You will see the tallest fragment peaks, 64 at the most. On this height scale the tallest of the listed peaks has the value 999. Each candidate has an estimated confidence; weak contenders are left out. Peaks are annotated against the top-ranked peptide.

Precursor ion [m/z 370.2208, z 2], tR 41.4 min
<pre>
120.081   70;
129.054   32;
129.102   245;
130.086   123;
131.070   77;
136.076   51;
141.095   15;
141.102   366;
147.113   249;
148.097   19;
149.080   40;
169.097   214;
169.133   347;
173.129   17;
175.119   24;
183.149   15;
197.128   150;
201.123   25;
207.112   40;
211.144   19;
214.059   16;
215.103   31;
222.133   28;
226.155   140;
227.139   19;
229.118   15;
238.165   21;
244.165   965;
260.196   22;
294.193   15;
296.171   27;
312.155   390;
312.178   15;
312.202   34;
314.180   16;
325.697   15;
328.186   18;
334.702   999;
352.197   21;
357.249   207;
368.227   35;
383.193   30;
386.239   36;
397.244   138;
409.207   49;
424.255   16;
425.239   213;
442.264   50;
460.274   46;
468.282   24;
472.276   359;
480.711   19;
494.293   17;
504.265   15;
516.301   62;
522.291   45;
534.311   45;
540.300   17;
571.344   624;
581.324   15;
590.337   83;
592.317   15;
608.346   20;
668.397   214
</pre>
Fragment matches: 147.113 (y1), 244.165 (y2), 357.249 (y3), 472.276 (y4), 571.344 (y5), 668.397 (y6), 334.702 (y6(2+)), 169.097 (b2), 383.193 (b4), 129.102 (y1-18), 130.086 (y1-17), 226.155 (y2-18), 227.139 (y2-17), 325.697 (y6-18(2+)), 141.102 (a2), 169.133 (internal-PV-28), 183.149 (internal-LP-28), 197.128 (internal-PV), 201.123 (internal-DL-28), 211.144 (internal-LP), 215.103 (internal-VD), 229.118 (internal-DL), 312.155 (internal-PVD), 328.186 (internal-VDL), 425.239 (internal-PVDL), 522.291 (internal-PVDLP)
Rank 1: APVDLPK (confidence 0.99)
Monoisotopic mass: 738.4276 Da
Share of listed intensity explained: 82%
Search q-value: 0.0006
From protein: HTH La-type RNA-binding domain-containing protein (AXG93_3932s1120, A0A176VHF9)
Location: 260-266
Organism: Marchantia polymorpha
Order not shown by the fragments: none

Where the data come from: The sample material stems from Marchantia polymorpha. enzyme=trypsin. Mass spectrometer Orbitrap Exploris 480, fragmentation HCD.